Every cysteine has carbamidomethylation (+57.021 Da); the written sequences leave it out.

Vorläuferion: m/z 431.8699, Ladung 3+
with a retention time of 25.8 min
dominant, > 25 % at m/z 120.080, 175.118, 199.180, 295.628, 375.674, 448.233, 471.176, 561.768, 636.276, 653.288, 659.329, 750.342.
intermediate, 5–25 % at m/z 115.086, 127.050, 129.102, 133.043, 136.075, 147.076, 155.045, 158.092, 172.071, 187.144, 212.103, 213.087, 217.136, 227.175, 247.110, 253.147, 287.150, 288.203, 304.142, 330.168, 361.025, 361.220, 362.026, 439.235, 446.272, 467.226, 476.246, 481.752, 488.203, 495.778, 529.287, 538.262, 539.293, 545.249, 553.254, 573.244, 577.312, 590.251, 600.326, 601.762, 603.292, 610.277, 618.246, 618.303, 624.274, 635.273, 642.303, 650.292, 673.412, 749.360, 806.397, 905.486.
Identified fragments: Imm-F = 120.080, Imm-C(cam) = 133.043, b2-17 = 155.045, y1-17 = 158.092, b2 = 172.071, y1 = 175.118, y2 = 288.203, y5^2 = 330.168, y3 = 448.233, b4-17 = 471.176, y7^2 = 481.752, b4 = 488.203, y4-17 = 545.249, y8-17^2 = 553.254, y8^2 = 561.768, y9-17^2 = 610.277, b5-17 = 618.246, b5 = 635.273, y5-17 = 642.303, y5 = 659.329, y6 = 806.397
Rank 1: GNCRFPNCLR
Estimated probability: 99%
Alternatives: -
PTMs: only the fixed ones
Formula: C52H84N20O15S2
Calculated mass: 1292.5866 Da
Precursor error: +0.9 ppm
Backbone bonds with an ion: 7 of 9
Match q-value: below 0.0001
From protein: Zinc finger CCCH-type antiviral protein 1 (ZC3HAV1, Q7Z2W4)
Location: 180-189
Residues the ladder does not order: G1-N2, P6-N7

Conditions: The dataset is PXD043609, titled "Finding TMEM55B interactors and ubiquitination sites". Organism: Homo sapiens. Experimental condition: strain: U2OS; material: cells; genotype: overexpression of TMEM55B-GFP; extract: GFP immunoprecipitation, gel bands. enzyme=trypsin. Data were collected with HCD fragmentation on Orbitrap Fusion Lumos.